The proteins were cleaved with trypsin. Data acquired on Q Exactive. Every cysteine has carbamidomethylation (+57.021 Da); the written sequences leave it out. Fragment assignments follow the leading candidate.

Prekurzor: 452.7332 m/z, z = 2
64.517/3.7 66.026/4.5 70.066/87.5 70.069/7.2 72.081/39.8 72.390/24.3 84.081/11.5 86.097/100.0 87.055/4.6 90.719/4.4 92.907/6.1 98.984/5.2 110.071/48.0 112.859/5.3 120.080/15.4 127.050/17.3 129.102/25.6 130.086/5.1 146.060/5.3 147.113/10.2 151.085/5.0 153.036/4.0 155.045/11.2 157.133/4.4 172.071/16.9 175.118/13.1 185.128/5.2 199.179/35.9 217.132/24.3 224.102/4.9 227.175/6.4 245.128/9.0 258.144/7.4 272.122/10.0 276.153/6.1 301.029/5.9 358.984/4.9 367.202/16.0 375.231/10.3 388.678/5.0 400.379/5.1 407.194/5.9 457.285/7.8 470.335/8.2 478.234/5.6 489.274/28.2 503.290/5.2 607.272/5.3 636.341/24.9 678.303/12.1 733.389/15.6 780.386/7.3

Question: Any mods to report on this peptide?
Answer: No, none to report.

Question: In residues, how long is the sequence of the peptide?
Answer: 8 amino acid residues.

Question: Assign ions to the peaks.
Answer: y1 +R (175.118); y3 +TV (375.231); y4 +N (489.274); y5 +F (636.341); y6 +P (733.389); y6++ (367.202); b2 +GN (172.071); b2-NH3 (155.045); imm. P (70.066); imm. V (72.081); imm. N (87.055); imm. F (120.080)

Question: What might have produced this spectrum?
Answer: GNPFNTVR
Confidence: 0.99

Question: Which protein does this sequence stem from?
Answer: Small ribosomal subunit protein uS5 (rpsE, A0A0K2G9K2), residues 130 to 137.